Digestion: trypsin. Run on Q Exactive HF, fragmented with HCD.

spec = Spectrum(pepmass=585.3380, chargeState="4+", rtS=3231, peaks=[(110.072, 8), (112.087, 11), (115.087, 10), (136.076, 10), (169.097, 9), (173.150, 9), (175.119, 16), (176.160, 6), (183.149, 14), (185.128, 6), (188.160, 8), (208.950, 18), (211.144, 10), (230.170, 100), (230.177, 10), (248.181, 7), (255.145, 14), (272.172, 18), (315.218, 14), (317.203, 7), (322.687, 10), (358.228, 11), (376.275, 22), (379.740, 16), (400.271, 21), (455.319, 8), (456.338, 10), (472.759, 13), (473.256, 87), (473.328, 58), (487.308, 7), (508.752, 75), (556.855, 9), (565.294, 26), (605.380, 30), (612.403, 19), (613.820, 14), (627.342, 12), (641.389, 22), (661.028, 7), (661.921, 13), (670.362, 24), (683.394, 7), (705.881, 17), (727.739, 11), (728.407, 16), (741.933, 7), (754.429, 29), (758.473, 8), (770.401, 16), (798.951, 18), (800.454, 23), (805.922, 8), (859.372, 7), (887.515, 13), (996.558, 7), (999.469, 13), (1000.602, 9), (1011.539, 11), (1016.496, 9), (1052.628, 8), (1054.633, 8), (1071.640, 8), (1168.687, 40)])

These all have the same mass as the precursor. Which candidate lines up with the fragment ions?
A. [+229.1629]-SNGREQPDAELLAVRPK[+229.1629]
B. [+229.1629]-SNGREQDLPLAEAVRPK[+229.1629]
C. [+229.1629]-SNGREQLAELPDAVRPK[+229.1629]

B - [+229.1629]-SNGREQDLPLAEAVRPK[+229.1629]. Ion types: b and y; matched: 8 for A, 17 for B and 8 for C.

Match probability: 99%
Ions assigned:
ion	m/z
y1	376.28
y2	473.33
y3^2	315.22
y5^2	400.27
y8^2	556.86
y9^2	605.38
y10^2	661.92
b1	317.20
b4^2	322.69
b7	1016.50
b7^2	508.75
b8^2	565.29
b9^2	613.82
b10^2	670.36
b11^2	705.88
b12^2	770.40
b13^2	805.92
y2-H2O	455.32
y3-NH3	612.40
b4-NH3	627.34
b7-NH3	999.47
imm. R-NH3	112.09
tag ion	230.17